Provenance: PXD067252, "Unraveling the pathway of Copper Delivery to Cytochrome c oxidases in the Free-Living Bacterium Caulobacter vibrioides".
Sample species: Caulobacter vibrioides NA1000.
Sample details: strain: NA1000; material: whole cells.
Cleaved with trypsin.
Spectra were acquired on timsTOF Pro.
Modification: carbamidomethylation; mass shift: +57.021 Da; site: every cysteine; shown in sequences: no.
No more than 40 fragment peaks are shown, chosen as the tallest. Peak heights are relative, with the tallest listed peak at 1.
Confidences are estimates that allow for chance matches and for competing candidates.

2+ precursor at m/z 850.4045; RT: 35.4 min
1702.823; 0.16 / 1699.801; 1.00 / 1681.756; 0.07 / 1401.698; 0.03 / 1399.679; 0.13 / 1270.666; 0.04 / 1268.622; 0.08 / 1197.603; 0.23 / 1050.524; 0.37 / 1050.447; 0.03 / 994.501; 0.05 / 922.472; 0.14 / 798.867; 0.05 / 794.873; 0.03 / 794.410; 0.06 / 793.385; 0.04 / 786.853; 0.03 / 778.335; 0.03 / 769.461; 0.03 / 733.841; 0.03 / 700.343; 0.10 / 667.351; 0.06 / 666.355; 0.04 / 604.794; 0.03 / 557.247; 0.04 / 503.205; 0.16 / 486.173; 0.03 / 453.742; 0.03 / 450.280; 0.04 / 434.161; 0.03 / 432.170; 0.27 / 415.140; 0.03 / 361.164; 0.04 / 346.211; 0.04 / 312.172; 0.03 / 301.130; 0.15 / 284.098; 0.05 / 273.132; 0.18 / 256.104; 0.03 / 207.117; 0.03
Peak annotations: y3 +FRK (450.280); y5 +ES (666.355); y6 +Q (794.410); y8 +GA (922.472); y10 +GA (1050.524); y11 +F (1197.603); y12 +A (1268.622); y13 +M (1399.679); y13++ (700.343); y14++ +W (793.385); b2 +NW (301.130); b3 +M (432.170); b4 +A (503.205); b7 +FGA (778.335); b2-NH3 (284.098); b3-NH3 (415.140); b4-NH3 (486.173); a2 (273.132); prec (1699.801)
Proposed peptides:
#1 NWMAFGAGAQESFRK, 0.99
Chemical formula: C76H110N22O21S; Monoisotopic mass: 1698.7937 Da; Mass error: +0.5 ppm; Share of listed intensity explained: 78%; Bonds covered: 9 of 14; Protein match: Uncharacterized protein (CCNA_03873, A0A0H3CDE0); Protein positions: 53-67; Organism: Caulobacter vibrioides; Measured neutral mass: 1698.794 Da; Stretches of unproven order: G6-A7, G8-A9, E11-S12, F13-K15